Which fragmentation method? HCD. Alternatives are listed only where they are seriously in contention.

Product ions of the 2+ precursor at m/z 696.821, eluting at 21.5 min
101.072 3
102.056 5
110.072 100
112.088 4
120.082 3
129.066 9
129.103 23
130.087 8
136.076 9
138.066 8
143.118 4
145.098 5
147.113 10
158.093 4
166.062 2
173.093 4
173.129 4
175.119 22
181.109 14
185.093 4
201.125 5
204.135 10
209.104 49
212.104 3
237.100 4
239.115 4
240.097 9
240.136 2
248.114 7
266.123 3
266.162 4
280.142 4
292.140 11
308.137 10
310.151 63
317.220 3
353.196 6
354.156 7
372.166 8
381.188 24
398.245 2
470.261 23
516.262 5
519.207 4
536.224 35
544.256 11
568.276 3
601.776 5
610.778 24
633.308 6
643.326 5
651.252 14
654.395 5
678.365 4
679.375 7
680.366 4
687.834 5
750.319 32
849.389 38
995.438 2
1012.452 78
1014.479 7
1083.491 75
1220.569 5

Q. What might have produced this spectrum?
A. TAHAYVVDC[+57.0215]SNR
ID confidence: 99%

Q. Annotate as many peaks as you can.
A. imm. H 110.072; imm. R-NH3 112.088; imm. Y 136.076; a2 145.098; y1-NH3 158.093; b2 173.093; y1 175.119; internal-AH-CO 181.109; internal-AH 209.104; internal-AHA 280.142; b3-H2O 292.140; b3 310.151; a4 353.196; internal-HAY 372.166; b4 381.188; y4 536.224; b5 544.256; y10-H2O^2 601.776; y10^2 610.778; b6 643.326; y5 651.252; y6 750.319; y7 849.389; y8 1012.452; y9 1083.491

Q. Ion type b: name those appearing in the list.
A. b2, b3, b4, b5 and b6.

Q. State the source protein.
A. 17-beta-hydroxysteroid dehydrogenase 13 (HSD17B13, Q7Z5P4), residues 86 to 97.